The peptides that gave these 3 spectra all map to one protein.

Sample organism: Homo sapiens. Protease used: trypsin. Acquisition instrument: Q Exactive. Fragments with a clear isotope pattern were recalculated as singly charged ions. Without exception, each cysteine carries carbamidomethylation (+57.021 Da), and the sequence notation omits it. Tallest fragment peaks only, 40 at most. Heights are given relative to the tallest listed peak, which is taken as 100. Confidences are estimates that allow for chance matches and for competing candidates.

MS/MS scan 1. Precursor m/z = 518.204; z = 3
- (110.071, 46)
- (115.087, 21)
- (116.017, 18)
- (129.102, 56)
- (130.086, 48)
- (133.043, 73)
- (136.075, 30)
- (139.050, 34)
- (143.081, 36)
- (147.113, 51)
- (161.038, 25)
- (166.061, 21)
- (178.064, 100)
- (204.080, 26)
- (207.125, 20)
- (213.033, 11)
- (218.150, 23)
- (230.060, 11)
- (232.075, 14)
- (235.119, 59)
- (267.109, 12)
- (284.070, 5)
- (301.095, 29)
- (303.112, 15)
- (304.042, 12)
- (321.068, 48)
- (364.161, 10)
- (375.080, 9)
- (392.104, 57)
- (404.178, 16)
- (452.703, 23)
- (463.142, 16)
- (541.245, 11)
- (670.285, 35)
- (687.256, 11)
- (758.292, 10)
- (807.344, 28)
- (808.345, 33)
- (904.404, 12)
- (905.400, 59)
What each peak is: 133.04 = a1; 235.12 = int PH; 392.10 = b3; 129.10 = y1-H2O; 147.11 = y1; 130.09 = y1-NH3; 321.07 = b2; 110.07 = immonium H; 143.08 = int AA; 670.29 = y5; 136.08 = immonium Y; 807.34 = y6; 204.08 = int CA-CO; 452.70 = y7²⁺; 218.15 = y2; 115.09 = int AA-CO; 207.13 = int PH-CO; 404.18 = y6²⁺; 463.14 = b4; 303.11 = int CAA; 232.08 = int CA; 904.40 = y7; 267.11 = int HE; 541.25 = y4; 687.26 = int PHECY; 758.29 = int PHECYA; 364.16 = int PHE
Hits:
1. CCAAADPHECYAK | near certain

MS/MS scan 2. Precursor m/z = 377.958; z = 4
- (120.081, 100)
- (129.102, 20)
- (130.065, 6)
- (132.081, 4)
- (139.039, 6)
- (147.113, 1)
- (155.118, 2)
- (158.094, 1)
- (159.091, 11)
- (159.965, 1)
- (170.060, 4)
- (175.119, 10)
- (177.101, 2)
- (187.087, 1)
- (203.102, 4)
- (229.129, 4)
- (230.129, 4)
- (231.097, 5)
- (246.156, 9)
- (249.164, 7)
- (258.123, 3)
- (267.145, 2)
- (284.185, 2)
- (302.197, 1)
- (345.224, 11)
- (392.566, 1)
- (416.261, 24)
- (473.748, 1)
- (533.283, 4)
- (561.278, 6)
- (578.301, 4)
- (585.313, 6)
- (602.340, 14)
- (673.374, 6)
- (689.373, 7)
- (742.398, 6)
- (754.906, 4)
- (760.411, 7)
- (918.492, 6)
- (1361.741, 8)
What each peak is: 120.08 = immonium F; 416.26 = y4; 602.34 = y5; 159.09 = immonium W; 345.22 = y3; 175.12 = y1; 246.16 = y2; 1361.74 = y12; 585.31 = y5-NH3; 673.37 = y6; 561.28 = b5; 754.91 = precursor²⁺; 229.13 = y2-NH3; 533.28 = a5; 230.13 = int AW-CO; 258.12 = int AW; 177.10 = a2; 158.09 = y1-NH3; 187.09 = b2-H2O; 392.57 = y10³⁺
Hits:
1. FGERAFKAWAVAR | near certain

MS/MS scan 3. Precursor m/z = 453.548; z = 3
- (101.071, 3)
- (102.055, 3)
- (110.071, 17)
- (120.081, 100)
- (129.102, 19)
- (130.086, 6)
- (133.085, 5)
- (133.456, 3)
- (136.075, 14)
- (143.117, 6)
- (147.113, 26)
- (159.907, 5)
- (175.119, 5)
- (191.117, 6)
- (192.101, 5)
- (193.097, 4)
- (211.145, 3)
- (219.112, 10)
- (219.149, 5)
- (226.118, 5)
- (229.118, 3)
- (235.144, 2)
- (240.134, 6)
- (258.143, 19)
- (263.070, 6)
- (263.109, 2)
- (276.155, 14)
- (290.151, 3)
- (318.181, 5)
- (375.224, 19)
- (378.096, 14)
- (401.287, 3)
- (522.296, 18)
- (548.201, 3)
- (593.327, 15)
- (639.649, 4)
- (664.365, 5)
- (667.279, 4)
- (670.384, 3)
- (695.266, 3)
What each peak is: 120.08 = immonium F; 147.11 = y1; 375.22 = y3; 258.14 = y2-H2O; 129.10 = y1-H2O; 522.30 = y4; 593.33 = y5; 276.16 = y2; 378.10 = int M[Oxidation]DD; 219.11 = int FA; 130.09 = y1-NH3; 191.12 = int FA-CO; 143.12 = a2; 263.07 = int M[Oxidation]D; 664.37 = y6; 318.18 = int AFV; 667.28 = a6; 548.20 = b5; 102.06 = immonium E; 695.27 = b6; 229.12 = int VE; 290.15 = a3
Hits:
1. AVM[Oxidation]DDFAAFVEK | near certain

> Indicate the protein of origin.
Albumin (ALB, P02768).

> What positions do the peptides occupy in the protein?
FGERAFKAWAVAR (230-242), CCAAADPHECYAK (384-396), AVMDDFAAFVEK (570-581).

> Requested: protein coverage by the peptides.
38 out of 609 residues (6%).